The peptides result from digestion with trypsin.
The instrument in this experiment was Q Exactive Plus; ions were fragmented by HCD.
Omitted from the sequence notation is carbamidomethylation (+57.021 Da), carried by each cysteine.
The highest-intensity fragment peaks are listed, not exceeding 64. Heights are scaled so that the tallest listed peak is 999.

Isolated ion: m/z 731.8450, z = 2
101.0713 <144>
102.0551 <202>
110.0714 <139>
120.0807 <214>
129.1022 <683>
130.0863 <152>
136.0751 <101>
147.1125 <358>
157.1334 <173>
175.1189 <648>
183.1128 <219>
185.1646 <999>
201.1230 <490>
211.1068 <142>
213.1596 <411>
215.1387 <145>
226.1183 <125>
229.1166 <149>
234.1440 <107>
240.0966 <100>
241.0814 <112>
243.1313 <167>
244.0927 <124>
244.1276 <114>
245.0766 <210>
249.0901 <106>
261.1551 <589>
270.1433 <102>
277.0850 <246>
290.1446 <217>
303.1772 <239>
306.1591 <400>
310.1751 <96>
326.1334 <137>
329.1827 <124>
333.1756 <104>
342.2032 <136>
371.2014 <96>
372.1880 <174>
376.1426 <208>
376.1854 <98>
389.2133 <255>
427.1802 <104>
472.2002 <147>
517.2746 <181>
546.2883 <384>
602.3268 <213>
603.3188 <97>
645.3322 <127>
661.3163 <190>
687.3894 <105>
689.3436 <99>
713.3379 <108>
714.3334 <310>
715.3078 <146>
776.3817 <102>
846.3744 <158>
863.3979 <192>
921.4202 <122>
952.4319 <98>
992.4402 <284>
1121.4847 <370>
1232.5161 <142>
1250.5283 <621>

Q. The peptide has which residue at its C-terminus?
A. Arginine, written R.

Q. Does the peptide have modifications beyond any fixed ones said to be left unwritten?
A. Yes, list dioxidation on W6.

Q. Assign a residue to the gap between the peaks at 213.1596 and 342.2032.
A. It works out to 129.0436, which fits glutamate (E) (residue mass 129.0426).

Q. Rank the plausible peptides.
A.
- VIEEEW(diox)QQVDR | good, 90%

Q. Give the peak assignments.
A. Imm-Q at 101.0713; Imm-E at 102.0551; y1 at 175.1189; a2 at 185.1646; b2 at 213.1596; y2 at 290.1446; b3 at 342.2032; y3-H2O at 371.2014; y3-NH3 at 372.1880; y3 at 389.2133; y4 at 517.2746; y5 at 645.3322; y6-NH3 at 846.3744; y6 at 863.3979; y7 at 992.4402; y8 at 1121.4847; y9-H2O at 1232.5161; y9 at 1250.5283

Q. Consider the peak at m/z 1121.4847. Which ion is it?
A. That's y8 at m/z 1121.4847, in other words the last 8 residues (EEWQQVDR), charge 1+.

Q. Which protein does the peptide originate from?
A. Lamina-associated polypeptide 2, isoform alpha (TMPO, P42166), residues 501 to 511.

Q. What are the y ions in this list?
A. y1, y2, y3, y4, y5, y6, y7, y8 and y9.

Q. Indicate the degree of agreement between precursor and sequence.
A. The calculated value is m/z 731.8441, and the resulting error is +1.3 ppm.